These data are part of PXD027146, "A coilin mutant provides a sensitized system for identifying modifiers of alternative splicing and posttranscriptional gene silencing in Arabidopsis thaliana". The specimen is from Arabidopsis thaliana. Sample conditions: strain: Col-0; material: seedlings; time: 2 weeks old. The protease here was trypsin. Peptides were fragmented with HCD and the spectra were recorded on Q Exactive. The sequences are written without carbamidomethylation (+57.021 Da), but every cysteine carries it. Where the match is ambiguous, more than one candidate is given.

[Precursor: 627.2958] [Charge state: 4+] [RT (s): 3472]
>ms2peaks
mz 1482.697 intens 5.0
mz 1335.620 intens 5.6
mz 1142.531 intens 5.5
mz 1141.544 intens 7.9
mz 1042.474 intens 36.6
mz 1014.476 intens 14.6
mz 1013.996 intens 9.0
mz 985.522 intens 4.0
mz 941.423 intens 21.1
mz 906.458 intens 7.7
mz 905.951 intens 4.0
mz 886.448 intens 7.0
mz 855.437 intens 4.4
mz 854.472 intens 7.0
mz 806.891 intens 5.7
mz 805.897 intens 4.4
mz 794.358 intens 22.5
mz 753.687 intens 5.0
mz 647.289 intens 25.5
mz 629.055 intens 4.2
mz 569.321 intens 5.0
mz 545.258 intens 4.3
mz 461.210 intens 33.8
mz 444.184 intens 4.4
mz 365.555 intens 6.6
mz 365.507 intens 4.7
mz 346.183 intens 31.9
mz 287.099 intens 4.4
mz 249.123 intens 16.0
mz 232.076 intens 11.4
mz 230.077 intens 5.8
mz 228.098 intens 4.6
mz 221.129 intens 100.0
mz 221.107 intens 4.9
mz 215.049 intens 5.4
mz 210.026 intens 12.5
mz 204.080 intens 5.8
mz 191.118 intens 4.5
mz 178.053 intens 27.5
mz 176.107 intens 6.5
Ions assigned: internal-AC-CO (204.080), a2 (221.129), internal-AC (232.076), b2 (249.123), internal-N[Deamidated]GN (287.099), y3 (346.183), y4-NH3 (444.184), y4 (461.210), y5 (647.289), y6 (794.358), y13^2 (805.897), y14^2 (855.437), y15^2 (905.951), y15^2 isotope (906.458), y7 (941.423), y17^2 (1013.996), b17-H2O^2 (1014.476), y8 (1042.474), y9 (1141.544), y11 (1335.620), y12 (1482.697)
Top candidate: TFACSETVKFGHVTFFWN[Deamidated]GNR
Match confidence: 98%
Modifications: deamidation on N18 | Chemical formula: C115H160N30O32S | Calculated monoisotopic mass: 2505.1536 Da | Mass error: +0.2 ppm | Share of listed intensity explained: 74% | Backbone bonds with an ion: 14 of 20 | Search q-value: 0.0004 | Measured neutral mass: 2505.154 Da